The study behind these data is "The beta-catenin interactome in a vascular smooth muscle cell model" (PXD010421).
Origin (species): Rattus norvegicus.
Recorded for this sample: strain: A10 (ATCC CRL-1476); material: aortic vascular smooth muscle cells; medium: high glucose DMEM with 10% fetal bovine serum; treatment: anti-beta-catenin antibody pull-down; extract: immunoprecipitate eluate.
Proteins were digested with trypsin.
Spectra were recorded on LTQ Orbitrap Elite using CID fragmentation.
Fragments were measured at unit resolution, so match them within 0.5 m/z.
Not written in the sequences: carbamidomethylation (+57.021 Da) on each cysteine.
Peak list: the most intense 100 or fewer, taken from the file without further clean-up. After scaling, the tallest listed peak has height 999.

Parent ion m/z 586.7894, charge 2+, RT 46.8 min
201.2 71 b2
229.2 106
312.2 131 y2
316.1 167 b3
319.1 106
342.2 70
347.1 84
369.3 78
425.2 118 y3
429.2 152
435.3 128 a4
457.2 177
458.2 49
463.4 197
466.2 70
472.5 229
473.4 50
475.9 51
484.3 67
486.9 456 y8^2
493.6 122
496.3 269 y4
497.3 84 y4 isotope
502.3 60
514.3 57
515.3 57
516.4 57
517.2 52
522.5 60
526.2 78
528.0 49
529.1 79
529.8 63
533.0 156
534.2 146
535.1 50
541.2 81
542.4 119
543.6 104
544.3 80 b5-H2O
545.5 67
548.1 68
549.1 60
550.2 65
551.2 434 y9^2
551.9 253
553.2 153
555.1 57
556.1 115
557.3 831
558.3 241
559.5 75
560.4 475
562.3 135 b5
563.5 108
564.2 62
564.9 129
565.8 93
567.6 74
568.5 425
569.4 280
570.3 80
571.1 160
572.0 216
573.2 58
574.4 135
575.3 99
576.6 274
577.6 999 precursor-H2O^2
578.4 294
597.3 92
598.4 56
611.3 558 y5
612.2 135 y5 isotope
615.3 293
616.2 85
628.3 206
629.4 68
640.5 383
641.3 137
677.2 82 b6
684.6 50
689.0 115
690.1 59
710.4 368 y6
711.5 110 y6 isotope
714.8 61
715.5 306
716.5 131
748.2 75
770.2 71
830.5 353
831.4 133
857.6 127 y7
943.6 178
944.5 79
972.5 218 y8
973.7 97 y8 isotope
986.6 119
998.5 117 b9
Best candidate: AEDFVDALHR (high)
Calculated monoisotopic mass: 1171.5622 Da
Error: +1.8 ppm
Intensity explained: 31%
Bonds covered: 9 of 9
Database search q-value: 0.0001
Protein: Far upstream element binding protein 3 (Fubp3, G3V829)
Position in protein: 16-25
Precursor neutral mass: 1171.564 Da